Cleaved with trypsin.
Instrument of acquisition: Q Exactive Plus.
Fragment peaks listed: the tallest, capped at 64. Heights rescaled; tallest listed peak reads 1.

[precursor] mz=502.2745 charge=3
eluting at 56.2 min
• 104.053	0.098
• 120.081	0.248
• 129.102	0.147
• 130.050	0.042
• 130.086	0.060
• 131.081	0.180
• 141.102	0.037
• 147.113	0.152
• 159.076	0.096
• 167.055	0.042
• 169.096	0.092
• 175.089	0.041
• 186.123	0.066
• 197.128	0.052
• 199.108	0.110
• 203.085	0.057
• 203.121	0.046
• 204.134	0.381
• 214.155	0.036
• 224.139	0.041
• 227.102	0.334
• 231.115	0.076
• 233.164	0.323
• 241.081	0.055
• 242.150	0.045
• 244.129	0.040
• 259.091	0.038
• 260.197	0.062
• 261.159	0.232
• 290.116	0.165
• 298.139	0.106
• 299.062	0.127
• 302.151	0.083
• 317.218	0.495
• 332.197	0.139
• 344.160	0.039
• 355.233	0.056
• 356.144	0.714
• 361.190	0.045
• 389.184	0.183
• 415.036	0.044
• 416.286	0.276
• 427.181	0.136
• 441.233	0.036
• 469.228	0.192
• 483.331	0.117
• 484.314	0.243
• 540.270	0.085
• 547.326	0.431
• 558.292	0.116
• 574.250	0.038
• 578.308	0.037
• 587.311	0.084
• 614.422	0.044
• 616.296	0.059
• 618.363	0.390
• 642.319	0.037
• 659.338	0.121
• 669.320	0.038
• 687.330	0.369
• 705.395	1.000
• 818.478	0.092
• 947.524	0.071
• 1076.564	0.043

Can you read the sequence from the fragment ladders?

The precursor ion (m/z 502.2745, charge 3+) has a neutral mass of 1503.802 Da.

In the y series, reading runs from the C-terminus and begins at water plus a proton (19.018):
y1 147.113: +128.095 = K
y2 204.134: +57.021 = G
y3 317.218: +113.084 = L/I
y4 416.286: +99.068 = V
y5 547.326: +131.040 = M
y6 618.363: +71.037 = A
y7 705.395: +87.032 = S
y8 818.478: +113.083 = L/I
y9 947.524: +129.046 = E
y10 1076.564: +129.040 = E
Last y ion to whole peptide (MH+): 428.24 = a gap of unknown composition

b series, read from the N-terminus, starting from a proton (1.007):
b2 261.159: +260.152 = a gap that could be F + L/I
b3 332.197: +71.038 = A
b5 558.292: +226.095 = a gap that could be E + P
b6 687.330: +129.038 = E

Across the two ladders, b 332.197 to the complement of y 1076.564: 97.06 = P

What the steps support is [260.152 Da]APEELSAMVLGK; they leave the rest open. L stands for leucine or isoleucine, which have the same mass.

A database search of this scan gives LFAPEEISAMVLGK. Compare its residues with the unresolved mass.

260.152 = LF (calculated 260.152)
Whole peptide: calculated 1503.801 Da, measured 1503.802.

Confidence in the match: 0.99
Assigned peaks:
147.113 → y1
204.134 → y2
317.218 → y3
416.286 → y4
547.326 → y5
618.363 → y6
705.395 → y7
818.478 → y8
947.524 → y9
1076.564 → y10
587.311 → y11++
261.159 → b2
332.197 → b3
558.292 → b5
687.330 → b6
129.102 → y1-H2O
130.086 → y1-NH3
186.123 → y2-H2O
578.308 → y11-H2O++
669.320 → b6-H2O
233.164 → a2
659.338 → a6
131.081 → int(SA-CO)
141.102 → int(AP-CO)
159.076 → int(SA)
169.096 → int(AP)
175.089 → int(AM-CO)
199.108 → int(PE-CO)
203.085 → int(AM)
203.121 → int(MV-CO)
227.102 → int(PE)
231.115 → int(MV)
241.081 → int(EE-H2O)
259.091 → int(EE)
290.116 → int(SAM)
298.139 → int(APE)
302.151 → int(AMV)
356.144 → int(PEE)
389.184 → int(SAMV)
427.181 → int(APEE)
469.228 → int(PEEI)
104.053 → imm. M
120.081 → imm. F